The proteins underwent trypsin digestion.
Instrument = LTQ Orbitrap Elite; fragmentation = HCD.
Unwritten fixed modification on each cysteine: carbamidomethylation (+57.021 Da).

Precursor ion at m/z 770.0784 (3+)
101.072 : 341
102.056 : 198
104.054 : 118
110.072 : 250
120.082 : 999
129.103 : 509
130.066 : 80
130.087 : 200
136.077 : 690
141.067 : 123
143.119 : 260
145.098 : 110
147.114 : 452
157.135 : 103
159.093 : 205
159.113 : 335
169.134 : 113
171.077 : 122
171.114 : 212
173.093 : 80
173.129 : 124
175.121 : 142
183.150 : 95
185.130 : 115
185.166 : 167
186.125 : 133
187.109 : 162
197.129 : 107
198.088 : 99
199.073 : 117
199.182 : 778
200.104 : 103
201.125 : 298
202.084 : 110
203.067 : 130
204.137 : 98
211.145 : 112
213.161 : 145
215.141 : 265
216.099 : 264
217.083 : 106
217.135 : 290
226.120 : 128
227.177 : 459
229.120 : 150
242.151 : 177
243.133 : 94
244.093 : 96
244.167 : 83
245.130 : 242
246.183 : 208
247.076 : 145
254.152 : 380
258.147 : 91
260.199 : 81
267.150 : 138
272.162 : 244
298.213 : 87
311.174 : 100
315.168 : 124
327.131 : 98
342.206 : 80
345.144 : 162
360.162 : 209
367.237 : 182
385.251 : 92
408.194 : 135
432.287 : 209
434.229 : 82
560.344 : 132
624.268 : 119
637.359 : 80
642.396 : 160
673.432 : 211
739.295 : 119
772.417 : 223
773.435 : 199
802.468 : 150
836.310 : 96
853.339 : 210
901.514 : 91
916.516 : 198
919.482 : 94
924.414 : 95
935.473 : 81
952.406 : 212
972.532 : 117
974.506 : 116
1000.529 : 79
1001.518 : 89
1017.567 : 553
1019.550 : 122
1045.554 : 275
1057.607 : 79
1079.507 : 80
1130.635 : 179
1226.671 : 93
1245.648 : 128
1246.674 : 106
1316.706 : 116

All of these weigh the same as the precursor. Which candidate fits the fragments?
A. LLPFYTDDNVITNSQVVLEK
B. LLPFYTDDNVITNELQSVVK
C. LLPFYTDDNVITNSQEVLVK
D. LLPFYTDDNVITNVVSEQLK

B

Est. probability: 0.99
Assigned peaks: y1+ at 147.114, y2+ at 246.183, y3++ at 173.129, y4+ at 432.287, y5+ at 560.344, y6+ at 673.432, y7+ at 802.468, y8+ at 916.516, y9+ at 1017.567, y10+ at 1130.635, y16++ at 919.482, b2+ at 227.177, b9+ at 1079.507, y1-H2O+ at 129.103, y1-NH3+ at 130.087, y5-NH3++ at 272.162, y9-NH3+ at 1000.529, a2+ at 199.182, QSV internal at 315.168, TNE-H2O internal at 327.131, TNE internal at 345.144, PFY internal at 408.194, PFYTD internal at 624.268, PFYTDD internal at 739.295, imm. Q at 101.072, imm. E at 102.056, imm. F at 120.082, imm. Y at 136.077